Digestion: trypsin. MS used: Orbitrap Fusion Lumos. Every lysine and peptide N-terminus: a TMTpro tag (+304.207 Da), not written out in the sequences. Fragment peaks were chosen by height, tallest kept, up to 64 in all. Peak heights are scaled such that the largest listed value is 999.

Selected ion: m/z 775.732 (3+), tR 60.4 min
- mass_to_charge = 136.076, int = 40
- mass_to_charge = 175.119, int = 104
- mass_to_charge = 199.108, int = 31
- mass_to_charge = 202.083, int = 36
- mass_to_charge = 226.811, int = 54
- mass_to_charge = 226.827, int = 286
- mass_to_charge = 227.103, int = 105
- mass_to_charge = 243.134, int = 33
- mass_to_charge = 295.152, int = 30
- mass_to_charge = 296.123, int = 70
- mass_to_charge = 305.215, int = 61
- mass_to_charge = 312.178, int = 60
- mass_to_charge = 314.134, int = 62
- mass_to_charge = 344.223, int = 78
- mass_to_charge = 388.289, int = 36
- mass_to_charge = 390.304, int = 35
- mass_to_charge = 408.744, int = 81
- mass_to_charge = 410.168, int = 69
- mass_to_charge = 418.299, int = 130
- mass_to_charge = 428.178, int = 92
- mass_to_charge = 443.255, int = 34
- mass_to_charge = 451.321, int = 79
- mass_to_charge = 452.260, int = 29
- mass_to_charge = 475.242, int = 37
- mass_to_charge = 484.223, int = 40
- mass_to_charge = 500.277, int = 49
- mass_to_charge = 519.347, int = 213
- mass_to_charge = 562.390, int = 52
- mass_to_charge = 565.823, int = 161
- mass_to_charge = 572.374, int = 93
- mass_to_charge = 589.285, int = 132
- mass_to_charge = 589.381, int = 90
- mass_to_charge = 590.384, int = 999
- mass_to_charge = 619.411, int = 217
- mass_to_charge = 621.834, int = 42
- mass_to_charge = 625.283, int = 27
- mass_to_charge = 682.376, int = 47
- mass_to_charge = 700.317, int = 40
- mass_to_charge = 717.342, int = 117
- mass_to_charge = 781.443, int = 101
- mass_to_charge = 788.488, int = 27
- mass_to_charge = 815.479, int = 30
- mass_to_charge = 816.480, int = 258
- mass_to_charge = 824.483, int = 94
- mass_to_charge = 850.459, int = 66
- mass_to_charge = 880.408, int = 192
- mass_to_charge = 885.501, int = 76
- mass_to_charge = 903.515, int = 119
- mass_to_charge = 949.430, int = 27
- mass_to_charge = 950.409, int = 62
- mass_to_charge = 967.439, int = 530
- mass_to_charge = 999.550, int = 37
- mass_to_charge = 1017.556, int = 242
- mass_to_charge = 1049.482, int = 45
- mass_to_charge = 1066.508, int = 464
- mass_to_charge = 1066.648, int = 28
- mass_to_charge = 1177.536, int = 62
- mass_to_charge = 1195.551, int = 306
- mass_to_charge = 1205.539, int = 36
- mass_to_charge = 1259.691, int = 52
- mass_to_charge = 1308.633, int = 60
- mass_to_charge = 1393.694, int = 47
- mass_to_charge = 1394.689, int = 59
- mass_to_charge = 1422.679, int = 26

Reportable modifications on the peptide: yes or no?
None to report.

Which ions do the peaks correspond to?
175.119 (y1), 312.178 (y2), 475.242 (y3), 589.285 (y4), 717.342 (y5), 880.408 (y6), 967.439 (y7), 484.223 (y7^2), 1066.508 (y8), 1195.551 (y9), 1308.633 (y10), 1422.679 (y11), 418.299 (b1), 519.347 (b2), 590.384 (b3), 816.480 (b5), 903.515 (b6), 1017.556 (b7), 1259.691 (b9), 295.152 (y2-NH3), 700.317 (y5-NH3), 949.430 (y7-H2O), 950.409 (y7-NH3), 1049.482 (y8-NH3), 1177.536 (y9-H2O), 572.374 (b3-H2O), 885.501 (b6-H2O), 999.550 (b7-H2O), 390.304 (a1), 562.390 (a3), 788.488 (a5), 199.108 (internal PE-CO), 202.083 (internal SN), 227.103 (internal PE), 243.134 (internal LE), 296.123 (internal PES-H2O), 314.134 (internal PES), 428.178 (internal PESN), 136.076 (imm Y), 305.215 (intact tag)

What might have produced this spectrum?
1) LTAPESNLEVSYQNYHR | 99%